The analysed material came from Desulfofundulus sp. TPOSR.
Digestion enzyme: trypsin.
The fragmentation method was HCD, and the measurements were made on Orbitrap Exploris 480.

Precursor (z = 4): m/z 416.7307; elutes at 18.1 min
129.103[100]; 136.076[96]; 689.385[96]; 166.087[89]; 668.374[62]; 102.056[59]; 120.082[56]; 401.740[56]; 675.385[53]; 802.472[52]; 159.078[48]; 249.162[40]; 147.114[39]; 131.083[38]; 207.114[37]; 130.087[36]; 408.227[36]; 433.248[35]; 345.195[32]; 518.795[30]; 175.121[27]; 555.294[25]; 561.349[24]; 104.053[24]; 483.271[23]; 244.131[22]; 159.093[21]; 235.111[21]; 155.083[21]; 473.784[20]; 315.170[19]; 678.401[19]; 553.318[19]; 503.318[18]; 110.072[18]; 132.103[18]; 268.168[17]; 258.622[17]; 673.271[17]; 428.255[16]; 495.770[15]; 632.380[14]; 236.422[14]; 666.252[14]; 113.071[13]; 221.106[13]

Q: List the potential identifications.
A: LKADAEAYLGEKVEK (0.99)

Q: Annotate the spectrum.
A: 102.056 [Imm-E], 129.103 [y1-H2O], 130.087 [y1-NH3], 136.076 [Imm-Y], 147.114 [y1], 315.170 [internal KAD], 345.195 [y6++], 401.740 [y7++], 428.255 [b4], 483.271 [y8++], 503.318 [y4], 518.795 [y9++], 689.385 [y6], 802.472 [y7]

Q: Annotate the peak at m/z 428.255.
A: The peak at m/z 428.255 is b4: the first 4 residues (LKAD), charge 1+.

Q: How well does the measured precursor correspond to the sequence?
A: Taking 416.7280 as the calculated m/z, the error equals +6.5 ppm.

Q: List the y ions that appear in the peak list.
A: y1, y4, y6, y7, y8 and y9.